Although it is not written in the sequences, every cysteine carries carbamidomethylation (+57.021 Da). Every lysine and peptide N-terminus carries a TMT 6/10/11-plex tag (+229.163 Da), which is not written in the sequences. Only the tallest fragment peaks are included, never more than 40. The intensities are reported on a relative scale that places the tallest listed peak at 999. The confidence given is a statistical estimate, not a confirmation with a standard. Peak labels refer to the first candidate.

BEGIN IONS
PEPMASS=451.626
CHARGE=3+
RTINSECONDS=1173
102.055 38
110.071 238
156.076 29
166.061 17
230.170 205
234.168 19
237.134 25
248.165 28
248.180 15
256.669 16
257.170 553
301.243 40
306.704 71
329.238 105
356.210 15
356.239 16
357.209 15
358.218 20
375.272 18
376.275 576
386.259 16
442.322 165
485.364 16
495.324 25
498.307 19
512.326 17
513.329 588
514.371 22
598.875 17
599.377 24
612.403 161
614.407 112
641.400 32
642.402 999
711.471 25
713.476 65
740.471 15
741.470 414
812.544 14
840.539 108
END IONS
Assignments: 102.055 = imm(E) | 110.071 = imm(H) | 230.170 = intact tag | 237.134 = internal VH | 257.170 = y2++ | 301.243 = a1 | 306.704 = y3++ | 329.238 = b1 | 356.239 = y4++ | 376.275 = y1 | 442.322 = b2 | 485.364 = a3 | 495.324 = y2-H2O | 513.329 = y2 | 612.403 = y3 | 614.407 = a4 | 642.402 = b4 | 711.471 = y4 | 713.476 = a5 | 741.470 = b5 | 812.544 = a6 | 840.539 = b6
Peptide call: VLAEVVHK (99%)
Mods: only the fixed ones
Calculated monoisotopic mass: 1351.8593 Da
Matched intensity: 93%
From protein: Glycine cleavage system P protein (CTHT_0010930, G0S0R1)
Position in protein: 323-330
Taxon: Chaetomium thermophilum
Precursor neutral mass: 1351.856 Da
Stretches of unproven order: A3-E4

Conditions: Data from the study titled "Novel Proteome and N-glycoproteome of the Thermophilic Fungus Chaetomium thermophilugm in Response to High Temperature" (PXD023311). The sample was taken from Thermochaetoides thermophila. The sample: strain: CGMCC 3.17990; material: mycelium; medium: CCM medium; time: 3 days growth; temperature: 30, 50 and 55 °C mixed in one TMT set; fraction: 12. Proteins were subjected to digestion with trypsin. Precursors were fragmented using HCD; instrument: Q Exactive Plus.